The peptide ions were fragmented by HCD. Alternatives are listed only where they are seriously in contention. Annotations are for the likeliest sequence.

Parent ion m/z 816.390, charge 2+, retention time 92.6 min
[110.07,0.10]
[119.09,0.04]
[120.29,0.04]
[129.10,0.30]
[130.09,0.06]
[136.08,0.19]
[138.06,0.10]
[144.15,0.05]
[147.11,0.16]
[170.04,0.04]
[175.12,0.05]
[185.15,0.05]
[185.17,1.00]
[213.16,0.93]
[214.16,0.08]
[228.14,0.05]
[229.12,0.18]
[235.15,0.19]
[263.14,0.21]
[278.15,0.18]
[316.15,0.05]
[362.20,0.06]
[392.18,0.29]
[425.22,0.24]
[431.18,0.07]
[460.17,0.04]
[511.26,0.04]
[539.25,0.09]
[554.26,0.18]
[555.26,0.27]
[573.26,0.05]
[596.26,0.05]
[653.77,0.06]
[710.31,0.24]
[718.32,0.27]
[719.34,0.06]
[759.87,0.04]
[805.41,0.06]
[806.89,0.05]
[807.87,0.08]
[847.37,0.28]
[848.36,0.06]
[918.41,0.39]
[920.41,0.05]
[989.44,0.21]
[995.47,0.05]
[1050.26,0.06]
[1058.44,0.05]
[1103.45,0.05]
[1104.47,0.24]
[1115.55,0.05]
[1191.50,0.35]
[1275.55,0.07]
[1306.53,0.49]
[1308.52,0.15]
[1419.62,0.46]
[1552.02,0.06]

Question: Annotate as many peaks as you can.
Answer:
110.07,imm H
136.08,imm Y
175.12,y1
185.17,a2
213.16,b2
214.16,b2 iso1
229.12,int LD
316.15,int LDS
431.18,int LDSD
555.26,y5
596.26,y11^2
653.77,y12^2
710.31,y13^2
718.32,y6
807.87,precursor-17^2
847.37,y7
918.41,y8
989.44,y9
1104.47,y10
1191.50,y11
1306.53,y12
1419.62,y13

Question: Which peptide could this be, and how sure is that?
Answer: IVLDSDAAEYGGHQ(+0.98)R
P(correct): 99%
Also possible: none close

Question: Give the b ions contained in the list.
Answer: b2.